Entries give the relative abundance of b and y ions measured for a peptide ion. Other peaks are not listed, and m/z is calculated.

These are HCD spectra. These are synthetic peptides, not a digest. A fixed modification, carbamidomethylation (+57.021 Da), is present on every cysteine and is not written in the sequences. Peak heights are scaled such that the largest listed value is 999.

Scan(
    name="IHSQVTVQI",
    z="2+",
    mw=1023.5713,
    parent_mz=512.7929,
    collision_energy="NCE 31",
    peak_mz=np.array([132.102, 251.150, 260.160, 333.682, 338.182, 466.241, 565.309, 666.357, 765.425]),
    rel=np.array([705, 440, 370, 480, 225, 512, 576, 999, 585]),
    annotation=["y1", "b2", "y2", "b6++", "b3", "b4", "b5", "b6", "b7"]
)

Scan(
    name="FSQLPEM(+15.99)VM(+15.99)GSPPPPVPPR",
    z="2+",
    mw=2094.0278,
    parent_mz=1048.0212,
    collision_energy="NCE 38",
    peak_mz=np.array([175.119, 235.108, 272.172, 363.166, 369.224, 476.250, 565.346, 662.398, 759.451, 856.504, 943.536, 1000.557, 1147.593, 1246.661]),
    rel=np.array([101, 33, 37, 128, 484, 35, 84, 193, 223, 999, 100, 290, 69, 19]),
    annotation=["y1", "b2", "y2", "b3", "y3", "b4", "y5", "y6", "y7", "y8", "y9", "y10", "y11", "y12"]
)

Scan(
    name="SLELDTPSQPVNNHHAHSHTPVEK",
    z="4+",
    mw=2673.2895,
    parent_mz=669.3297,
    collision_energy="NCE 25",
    peak_mz=np.array([147.113, 201.123, 276.155, 330.166, 443.250, 472.277, 503.243, 503.259, 558.277, 568.617, 611.303, 640.314, 640.318, 659.325, 672.665, 701.331, 706.347, 744.690, 754.361, 782.384, 797.415, 803.895, 825.398, 843.409, 852.422, 916.451, 959.967, 1008.493, 1059.017, 1116.531]),
    rel=np.array([35, 549, 15, 428, 74, 39, 20, 20, 37, 130, 18, 53, 53, 73, 999, 30, 385, 278, 76, 312, 16, 27, 288, 52, 598, 28, 59, 220, 19, 34]),
    annotation=["y1", "b2", "y2", "b3", "b4", "y4", "y13+++", "y9++", "b5", "y15+++", "y16+++", "y17+++", "y11++", "b6", "y18+++", "b19+++", "y19+++", "y20+++", "y13++", "y21+++", "y7", "y14++", "y22+++", "b8", "y15++", "y16++", "y17++", "y18++", "y19++", "y20++"]
)

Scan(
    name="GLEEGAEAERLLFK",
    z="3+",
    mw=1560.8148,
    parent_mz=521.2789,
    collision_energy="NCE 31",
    peak_mz=np.array([147.113, 171.113, 294.181, 300.155, 438.769, 503.290, 538.809, 567.319, 631.841, 696.362, 876.530, 1005.573]),
    rel=np.array([298, 337, 204, 57, 104, 123, 124, 559, 507, 999, 70, 61]),
    annotation=["y1", "b2", "y2", "b3", "y7++", "y8++", "y9++", "y10++", "y11++", "y12++", "y7", "y8"]
)

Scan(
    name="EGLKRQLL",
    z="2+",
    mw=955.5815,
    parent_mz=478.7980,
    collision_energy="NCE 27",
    peak_mz=np.array([132.102, 187.071, 245.186, 292.679, 300.155, 329.224, 356.709, 385.766, 413.251, 414.277, 529.346, 584.352, 657.441, 712.410, 770.525, 825.494, 827.546]),
    rel=np.array([121, 162, 110, 8, 34, 136, 101, 232, 796, 999, 427, 73, 413, 77, 93, 77, 44]),
    annotation=["y1", "b2", "y2", "b5++", "b3", "y5++", "b6++", "y6++", "b7++", "y7++", "y4", "b5", "y5", "b6", "y6", "b7", "y7"]
)

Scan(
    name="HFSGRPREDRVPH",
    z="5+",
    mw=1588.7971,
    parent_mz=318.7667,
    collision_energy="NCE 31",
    peak_mz=np.array([156.077, 253.130, 254.653, 285.135, 293.148, 312.167, 323.167, 335.846, 341.675, 361.509, 372.167, 406.887, 435.897, 503.265, 541.760, 585.289, 623.326]),
    rel=np.array([999, 121, 61, 132, 40, 90, 19, 76, 19, 134, 47, 33, 147, 43, 18, 53, 21]),
    annotation=["y1", "y2", "y4++", "b2", "b5++", "y5++", "b8+++", "y8+++", "b6++", "b9+++", "b3", "y10+++", "y11+++", "y8++", "b9++", "b5", "y5"]
)

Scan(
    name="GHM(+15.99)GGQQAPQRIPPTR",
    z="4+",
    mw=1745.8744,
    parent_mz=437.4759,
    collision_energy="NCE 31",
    peak_mz=np.array([175.119, 195.088, 235.640, 292.616, 322.194, 342.123, 356.645, 370.232, 373.219, 392.164, 399.145, 434.262, 456.166, 470.272, 482.788, 518.307, 582.336, 583.356, 584.225, 712.283]),
    rel=np.array([112, 55, 39, 113, 46, 23, 40, 8, 78, 53, 9, 45, 59, 180, 999, 290, 195, 35, 95, 39]),
    annotation=["y1", "b2", "y4++", "b6++", "y8+++", "b3", "b7++", "y6++", "y3", "b8++", "b4", "y7++", "b5", "y4", "y8++", "y9++", "y10++", "y5", "b6", "b7"]
)

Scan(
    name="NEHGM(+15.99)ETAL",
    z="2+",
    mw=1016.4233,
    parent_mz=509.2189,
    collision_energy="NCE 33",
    peak_mz=np.array([132.102, 203.139, 244.093, 293.108, 304.187, 357.629, 381.152, 408.153, 438.173, 443.672, 585.209, 714.251, 815.299, 886.336]),
    rel=np.array([999, 579, 47, 63, 22, 101, 271, 213, 193, 57, 370, 411, 331, 320]),
    annotation=["y1", "y2", "b2", "b5++", "y3", "b6++", "b3", "b7++", "b4", "b8++", "b5", "b6", "b7", "b8"]
)

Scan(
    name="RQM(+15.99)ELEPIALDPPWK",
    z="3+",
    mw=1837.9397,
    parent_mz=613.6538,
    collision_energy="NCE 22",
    peak_mz=np.array([147.113, 264.152, 281.126, 337.668, 378.208, 402.189, 413.727, 430.245, 432.202, 450.716, 507.258, 518.795, 527.298, 542.776, 561.245, 583.316, 599.318, 642.325, 656.832, 674.329, 755.409, 803.372, 826.446, 939.530, 1013.508, 1036.583, 1084.546, 1165.625]),
    rel=np.array([12, 6, 40, 81, 7, 145, 27, 11, 9, 290, 144, 980, 454, 245, 134, 11, 71, 171, 19, 196, 207, 999, 483, 78, 78, 256, 51, 11]),
    annotation=["y1", "y4++", "b4++", "b5++", "y6++", "b6++", "y7++", "y3", "b3", "b7++", "b8++", "y9++", "y4", "b9++", "b4", "y10++", "b10++", "y5", "b11++", "b5", "y6", "b6", "y7", "y8", "b8", "y9", "b9", "y10"]
)